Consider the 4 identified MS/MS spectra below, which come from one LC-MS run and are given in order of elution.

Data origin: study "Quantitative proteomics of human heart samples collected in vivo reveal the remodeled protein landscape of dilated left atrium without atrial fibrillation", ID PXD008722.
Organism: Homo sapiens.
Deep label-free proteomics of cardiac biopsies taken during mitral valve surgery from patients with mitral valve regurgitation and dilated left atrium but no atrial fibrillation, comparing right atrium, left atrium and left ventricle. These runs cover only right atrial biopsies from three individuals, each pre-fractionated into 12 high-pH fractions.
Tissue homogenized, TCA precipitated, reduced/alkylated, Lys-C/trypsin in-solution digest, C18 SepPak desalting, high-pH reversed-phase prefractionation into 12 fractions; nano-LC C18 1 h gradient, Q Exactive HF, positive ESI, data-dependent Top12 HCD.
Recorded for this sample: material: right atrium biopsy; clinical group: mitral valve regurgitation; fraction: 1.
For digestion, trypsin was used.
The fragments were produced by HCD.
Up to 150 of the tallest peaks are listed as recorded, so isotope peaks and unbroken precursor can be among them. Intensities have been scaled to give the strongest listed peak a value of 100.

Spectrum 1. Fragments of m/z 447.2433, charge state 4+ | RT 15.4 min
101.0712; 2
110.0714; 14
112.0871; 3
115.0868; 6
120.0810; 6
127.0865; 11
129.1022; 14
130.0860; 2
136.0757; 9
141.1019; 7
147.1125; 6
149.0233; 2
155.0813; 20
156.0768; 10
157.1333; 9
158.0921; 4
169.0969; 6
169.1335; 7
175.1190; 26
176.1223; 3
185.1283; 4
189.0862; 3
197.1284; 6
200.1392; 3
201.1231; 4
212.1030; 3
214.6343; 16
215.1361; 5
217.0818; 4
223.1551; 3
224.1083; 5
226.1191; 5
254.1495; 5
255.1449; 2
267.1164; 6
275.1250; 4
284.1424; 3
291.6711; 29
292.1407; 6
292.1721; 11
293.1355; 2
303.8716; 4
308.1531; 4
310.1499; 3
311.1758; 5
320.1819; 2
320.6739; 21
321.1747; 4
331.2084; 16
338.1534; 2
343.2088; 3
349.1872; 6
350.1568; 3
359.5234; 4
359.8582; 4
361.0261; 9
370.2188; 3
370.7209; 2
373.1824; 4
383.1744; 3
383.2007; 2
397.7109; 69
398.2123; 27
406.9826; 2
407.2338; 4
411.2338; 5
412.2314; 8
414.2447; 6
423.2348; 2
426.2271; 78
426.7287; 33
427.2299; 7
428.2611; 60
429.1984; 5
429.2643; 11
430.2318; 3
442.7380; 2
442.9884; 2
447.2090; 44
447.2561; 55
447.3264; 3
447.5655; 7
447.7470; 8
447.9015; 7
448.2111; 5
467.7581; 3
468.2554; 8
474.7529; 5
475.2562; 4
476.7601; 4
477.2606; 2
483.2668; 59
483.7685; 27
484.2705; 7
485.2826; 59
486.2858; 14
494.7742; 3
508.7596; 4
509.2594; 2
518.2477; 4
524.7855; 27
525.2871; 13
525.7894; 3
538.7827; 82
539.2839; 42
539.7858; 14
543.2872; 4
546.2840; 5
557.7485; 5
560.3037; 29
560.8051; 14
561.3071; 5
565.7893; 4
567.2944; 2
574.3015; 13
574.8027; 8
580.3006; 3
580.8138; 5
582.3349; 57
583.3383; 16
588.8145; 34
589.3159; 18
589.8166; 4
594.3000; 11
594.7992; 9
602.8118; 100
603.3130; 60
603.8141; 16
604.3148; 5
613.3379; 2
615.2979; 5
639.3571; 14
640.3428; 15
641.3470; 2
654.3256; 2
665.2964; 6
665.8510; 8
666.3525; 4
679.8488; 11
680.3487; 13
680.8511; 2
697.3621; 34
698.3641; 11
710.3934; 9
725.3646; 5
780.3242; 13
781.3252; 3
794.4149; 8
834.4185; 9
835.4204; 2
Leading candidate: SERPRAPGPQAGPGPGVR - 0.99
Share of listed intensity explained: 54%
Labelled peaks: 175.1190 y1, 331.2084 y3, 428.2611 y4, 214.6343 y4++, 485.2826 y5, 582.3349 y6, 291.6711 y6++, 639.3571 y7, 320.1819 y7++, 710.3934 y8, 468.2554 y10++, 580.8138 y13++, 217.0818 b2, 373.1824 b3, 349.1872 b6++, 426.2271 b8++, 474.7529 b9++, 538.7827 b10++, 359.5234 b10+++, 574.3015 b11++, 383.2007 b11+++, 602.8118 b12++, 679.8488 b14++, 158.0921 y1-NH3, 411.2338 y4-NH3, 680.3487 b6-NH3, 834.4185 b8-NH3, 565.7893 b11-NH3++, 594.3000 b12-NH3++, 189.0862 a2, 442.7380 precursor-H2O++++, 442.9884 precursor-NH3++++, 127.0865 int(PG-CO), 141.1019 int(AP-CO), 155.0813 int(PG), 169.0969 int(AP), 212.1030 int(GPG), 226.1191 int(PQ), 254.1495 int(PGV), 101.0712 Q immonium, 112.0871 R-NH3 immonium, 176.1223 y1 iso1, 215.1361 y4++ iso1, 292.1721 y6++ iso1, 359.8582 b10+++ iso1, 426.7287 b8++ iso1, 427.2299 b8++ iso2, 429.2643 y4 iso1, 475.2562 b9++ iso1, 486.2858 y5 iso1, 539.2839 b10++ iso1, 539.7858 b10++ iso2, 574.8027 b11++ iso1, 583.3383 y6 iso1, 594.7992 b12-NH3++ iso1, 603.3130 b12++ iso1, 603.8141 b12++ iso2, 604.3148 b12++ iso3, 835.4204 b8-NH3 iso1

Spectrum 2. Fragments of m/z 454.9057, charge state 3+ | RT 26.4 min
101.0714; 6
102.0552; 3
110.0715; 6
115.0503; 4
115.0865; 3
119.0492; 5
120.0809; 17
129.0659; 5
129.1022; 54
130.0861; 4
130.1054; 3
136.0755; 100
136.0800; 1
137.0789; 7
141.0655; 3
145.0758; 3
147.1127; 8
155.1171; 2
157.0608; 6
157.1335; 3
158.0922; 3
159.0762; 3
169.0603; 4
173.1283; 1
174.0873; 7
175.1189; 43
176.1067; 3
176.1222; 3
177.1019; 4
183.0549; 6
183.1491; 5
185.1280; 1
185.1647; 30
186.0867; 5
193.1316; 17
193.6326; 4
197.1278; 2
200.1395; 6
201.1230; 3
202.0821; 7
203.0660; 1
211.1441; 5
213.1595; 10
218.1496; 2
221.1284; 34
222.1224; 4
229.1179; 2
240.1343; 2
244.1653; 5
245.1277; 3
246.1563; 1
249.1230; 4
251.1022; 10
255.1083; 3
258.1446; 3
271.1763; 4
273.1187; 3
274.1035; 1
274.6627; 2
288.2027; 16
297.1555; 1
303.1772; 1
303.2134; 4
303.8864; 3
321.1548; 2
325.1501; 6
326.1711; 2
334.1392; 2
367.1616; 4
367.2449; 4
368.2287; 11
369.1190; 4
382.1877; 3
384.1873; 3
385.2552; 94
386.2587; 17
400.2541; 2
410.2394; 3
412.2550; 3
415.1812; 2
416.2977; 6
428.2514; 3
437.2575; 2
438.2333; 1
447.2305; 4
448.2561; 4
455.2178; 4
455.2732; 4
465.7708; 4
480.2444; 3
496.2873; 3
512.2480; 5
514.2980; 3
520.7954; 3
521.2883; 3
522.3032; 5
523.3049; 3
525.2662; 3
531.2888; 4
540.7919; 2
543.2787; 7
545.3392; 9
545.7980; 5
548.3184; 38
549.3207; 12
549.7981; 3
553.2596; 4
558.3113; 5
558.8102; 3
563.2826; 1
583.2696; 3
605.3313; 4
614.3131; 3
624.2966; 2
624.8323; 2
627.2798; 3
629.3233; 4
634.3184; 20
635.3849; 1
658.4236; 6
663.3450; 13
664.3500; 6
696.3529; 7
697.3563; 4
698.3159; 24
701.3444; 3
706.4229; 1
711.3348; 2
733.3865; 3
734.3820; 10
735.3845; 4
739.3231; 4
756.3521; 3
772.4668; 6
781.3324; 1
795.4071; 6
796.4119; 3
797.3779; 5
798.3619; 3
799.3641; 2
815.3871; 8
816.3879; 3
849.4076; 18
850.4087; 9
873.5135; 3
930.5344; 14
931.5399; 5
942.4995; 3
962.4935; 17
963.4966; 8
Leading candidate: NSAKLDADYPLR - 0.99
Share of listed intensity explained: 51%
Labelled peaks: 175.1189 y1, 288.2027 y2, 385.2552 y3, 193.1316 y3++, 548.3184 y4, 274.6627 y4++, 663.3450 y5, 734.3820 y6, 849.4076 y7, 962.4935 y8, 545.7980 y9++, 624.8323 y11++, 202.0821 b2, 273.1187 b3, 514.2980 b5, 629.3233 b6, 815.3871 b8, 158.0922 y1-NH3, 271.1763 y2-NH3, 367.2449 y3-H2O, 368.2287 y3-NH3, 531.2888 y4-NH3, 255.1083 b3-H2O, 384.1873 b4-NH3, 496.2873 b5-H2O, 797.3779 b8-H2O, 798.3619 b8-NH3, 174.0873 a2, 141.0655 int(SA-H2O), 159.0762 int(SA), 183.1491 int(PL-CO), 200.1395 int(AK), 201.1230 int(LD-CO), 211.1441 int(PL), 229.1179 int(LD), 400.2541 int(SAKL), 415.1812 int(LDAD), 428.2514 int(AKLD), 136.0755 Y immonium, 137.0789 Y immonium iso1, 176.1222 y1 iso1, 193.6326 y3++ iso1, 386.2587 y3 iso1, 549.3207 y4 iso1, 664.3500 y5 iso1, 735.3845 y6 iso1, 799.3641 b8-NH3 iso1, 816.3879 b8 iso1, 850.4087 y7 iso1, 963.4966 y8 iso1

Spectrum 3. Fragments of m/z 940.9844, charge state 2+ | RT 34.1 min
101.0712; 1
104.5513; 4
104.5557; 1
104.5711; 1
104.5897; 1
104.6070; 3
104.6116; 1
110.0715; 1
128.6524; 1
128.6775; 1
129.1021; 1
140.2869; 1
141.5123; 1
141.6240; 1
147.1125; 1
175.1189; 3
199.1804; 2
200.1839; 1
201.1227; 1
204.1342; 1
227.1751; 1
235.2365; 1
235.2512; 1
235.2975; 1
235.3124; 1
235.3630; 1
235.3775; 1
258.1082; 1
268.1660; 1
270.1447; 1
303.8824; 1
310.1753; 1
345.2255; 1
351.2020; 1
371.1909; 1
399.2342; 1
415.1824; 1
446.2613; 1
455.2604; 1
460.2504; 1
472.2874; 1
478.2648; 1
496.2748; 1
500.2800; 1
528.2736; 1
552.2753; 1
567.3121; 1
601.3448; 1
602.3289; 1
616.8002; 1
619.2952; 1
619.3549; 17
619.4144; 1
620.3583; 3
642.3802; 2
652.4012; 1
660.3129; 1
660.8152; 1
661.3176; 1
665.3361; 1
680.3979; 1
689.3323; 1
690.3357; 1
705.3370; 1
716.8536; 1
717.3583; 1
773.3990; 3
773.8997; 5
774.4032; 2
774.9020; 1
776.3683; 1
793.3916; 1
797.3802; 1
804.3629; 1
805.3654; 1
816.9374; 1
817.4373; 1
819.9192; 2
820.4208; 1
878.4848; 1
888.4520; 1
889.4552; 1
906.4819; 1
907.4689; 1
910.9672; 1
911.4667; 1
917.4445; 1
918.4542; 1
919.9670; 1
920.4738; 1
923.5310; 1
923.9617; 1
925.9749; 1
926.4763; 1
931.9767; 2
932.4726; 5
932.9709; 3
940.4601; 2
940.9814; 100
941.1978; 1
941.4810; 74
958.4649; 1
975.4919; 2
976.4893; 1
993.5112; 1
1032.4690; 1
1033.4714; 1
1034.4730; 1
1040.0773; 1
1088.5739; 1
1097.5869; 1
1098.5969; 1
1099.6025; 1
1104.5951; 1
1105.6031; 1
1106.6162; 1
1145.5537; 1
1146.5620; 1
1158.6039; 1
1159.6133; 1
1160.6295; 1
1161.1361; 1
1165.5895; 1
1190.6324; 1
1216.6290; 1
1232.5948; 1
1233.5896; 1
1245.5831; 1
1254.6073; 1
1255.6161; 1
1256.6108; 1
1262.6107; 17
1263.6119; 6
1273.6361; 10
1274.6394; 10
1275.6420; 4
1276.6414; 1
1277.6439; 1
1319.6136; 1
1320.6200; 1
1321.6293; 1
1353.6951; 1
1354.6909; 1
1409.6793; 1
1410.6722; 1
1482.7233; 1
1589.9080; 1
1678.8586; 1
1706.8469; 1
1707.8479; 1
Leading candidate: IEREHQISPGDFPSLR - 0.99
Share of listed intensity explained: 74%
Labelled peaks: 175.1189 y1, 472.2874 y4, 619.3549 y5, 888.4520 y8, 975.4919 y9, 1088.5739 y10, 1216.6290 y11, 1353.6951 y12, 1482.7233 y13, 819.9192 y14++, 399.2342 b3, 528.2736 b4, 665.3361 b5, 793.3916 b6, 906.4819 b7, 993.5112 b8, 1262.6107 b11, 1409.6793 b12, 705.3370 b12++, 797.3802 b14++, 1706.8469 b15, 455.2604 y4-NH3, 601.3448 y5-H2O, 602.3289 y5-NH3, 717.3583 y6-NH3, 773.3990 y7-H2O, 958.4649 y9-NH3, 776.3683 b6-NH3, 1245.5831 b11-NH3, 500.2800 a4, 878.4848 a7, 1678.8586 a15, 931.9767 precursor-H2O++, 932.4726 precursor-NH3++, 940.9814 precursor++, 201.1227 int(IS), 101.0712 Q immonium, 110.0715 H immonium, 620.3583 y5 iso1, 774.4032 y7-H2O iso1, 820.4208 y14++ iso1, 889.4552 y8 iso1, 932.9709 precursor-NH3++ iso1, 941.4810 precursor++ iso1, 976.4893 y9 iso1, 1263.6119 b11 iso1, 1354.6909 y12 iso1, 1410.6722 b12 iso1, 1707.8479 b15 iso1

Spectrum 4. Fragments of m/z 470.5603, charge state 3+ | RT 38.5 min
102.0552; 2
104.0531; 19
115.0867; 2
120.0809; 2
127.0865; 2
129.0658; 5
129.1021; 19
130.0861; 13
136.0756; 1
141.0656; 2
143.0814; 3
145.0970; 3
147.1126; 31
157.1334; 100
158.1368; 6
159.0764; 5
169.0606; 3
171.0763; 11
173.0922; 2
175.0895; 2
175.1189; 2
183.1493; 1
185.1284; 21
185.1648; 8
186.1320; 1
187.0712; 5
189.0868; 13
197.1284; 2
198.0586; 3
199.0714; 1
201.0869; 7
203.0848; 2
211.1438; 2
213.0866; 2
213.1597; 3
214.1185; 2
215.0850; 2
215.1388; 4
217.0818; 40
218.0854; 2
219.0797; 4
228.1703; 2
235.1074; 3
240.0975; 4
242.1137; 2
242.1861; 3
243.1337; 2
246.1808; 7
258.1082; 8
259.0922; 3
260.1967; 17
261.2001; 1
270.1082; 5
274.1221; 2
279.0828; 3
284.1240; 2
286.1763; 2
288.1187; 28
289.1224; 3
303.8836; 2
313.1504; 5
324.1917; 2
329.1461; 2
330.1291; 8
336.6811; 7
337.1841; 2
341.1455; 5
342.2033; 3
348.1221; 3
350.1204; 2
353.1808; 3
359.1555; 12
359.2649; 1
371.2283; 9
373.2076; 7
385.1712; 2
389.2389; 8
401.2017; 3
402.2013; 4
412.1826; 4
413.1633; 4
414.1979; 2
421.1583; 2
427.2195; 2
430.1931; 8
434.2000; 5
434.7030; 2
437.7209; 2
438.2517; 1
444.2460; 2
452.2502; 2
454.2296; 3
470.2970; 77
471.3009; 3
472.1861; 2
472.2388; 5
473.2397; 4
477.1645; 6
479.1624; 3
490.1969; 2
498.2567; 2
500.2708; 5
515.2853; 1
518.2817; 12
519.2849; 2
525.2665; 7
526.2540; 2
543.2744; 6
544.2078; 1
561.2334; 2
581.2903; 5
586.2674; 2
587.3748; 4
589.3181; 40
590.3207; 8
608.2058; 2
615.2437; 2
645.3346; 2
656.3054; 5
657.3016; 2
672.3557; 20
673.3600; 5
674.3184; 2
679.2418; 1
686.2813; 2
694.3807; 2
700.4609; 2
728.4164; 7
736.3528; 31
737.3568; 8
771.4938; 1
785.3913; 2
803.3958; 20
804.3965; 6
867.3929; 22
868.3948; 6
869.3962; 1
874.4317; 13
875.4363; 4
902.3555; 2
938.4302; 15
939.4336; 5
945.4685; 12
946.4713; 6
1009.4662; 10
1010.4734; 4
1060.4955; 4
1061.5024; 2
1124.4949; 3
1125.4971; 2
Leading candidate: AITDAAMM(ox)AEELK - 0.99
Share of listed intensity explained: 74%
Labelled peaks: 147.1126 y1, 260.1967 y2, 389.2389 y3, 518.2817 y4, 589.3181 y5, 736.3528 y6, 867.3929 y7, 434.2000 y7++, 938.4302 y8, 1009.4662 y9, 1124.4949 y10, 185.1284 b2, 286.1763 b3, 401.2017 b4, 472.2388 b5, 543.2744 b6, 674.3184 b7, 129.1021 y1-H2O, 130.0861 y1-NH3, 242.1861 y2-H2O, 371.2283 y3-H2O, 500.2708 y4-H2O, 672.3557 y6-CH4SO, 803.3958 y7-CH4SO, 402.2013 y7-CH4SO++, 874.4317 y8-CH4SO, 945.4685 y9-CH4SO, 1060.4955 y10-CH4SO, 454.2296 b5-H2O, 525.2665 b6-H2O, 656.3054 b7-H2O, 157.1334 a2, 373.2076 a4, 444.2460 a5, 515.2853 a6, 115.0867 int(AA-CO), 143.0814 int(AA), 159.0764 int(DA-CO), 173.0922 int(AE-CO), 175.0895 int(AM-CO), 187.0712 int(DA), 189.0868 int(TD-CO), 197.1284 int(IT-H2O), 199.0714 int(TD-H2O), 201.0869 int(AE), 203.0848 int(AM), 215.1388 int(IT), 217.0818 int(TD), 219.0797 int(M(ox)A), 243.1337 int(EL), 258.1082 int(DAA), 259.0922 int(EE), 270.1082 int(TDA-H2O), 274.1221 int(AAM), 279.0828 int(MM(ox)), 288.1187 int(TDA), 330.1291 int(AEE), 348.1221 int(M(ox)AE), 350.1204 int(AMM(ox)), 359.1555 int(TDAA), 421.1583 int(AAMM(ox)), 477.1645 int(M(ox)AEE), 479.1624 int(MM(ox)AE), 102.0552 E immonium, 104.0531 M immonium, 158.1368 a2 iso1, 186.1320 b2 iso1, 218.0854 int(TD) iso1, 261.2001 y2 iso1, 289.1224 int(TDA) iso1, 434.7030 y7++ iso1, 519.2849 y4 iso1, 590.3207 y5 iso1, 673.3600 y6-CH4SO iso1, 737.3568 y6 iso1, 804.3965 y7-CH4SO iso1, 868.3948 y7 iso1, 869.3962 y7 iso2, 875.4363 y8-CH4SO iso1, 939.4336 y8 iso1, 946.4713 y9-CH4SO iso1, 1010.4734 y9 iso1, 1061.5024 y10-CH4SO iso1, 1125.4971 y10 iso1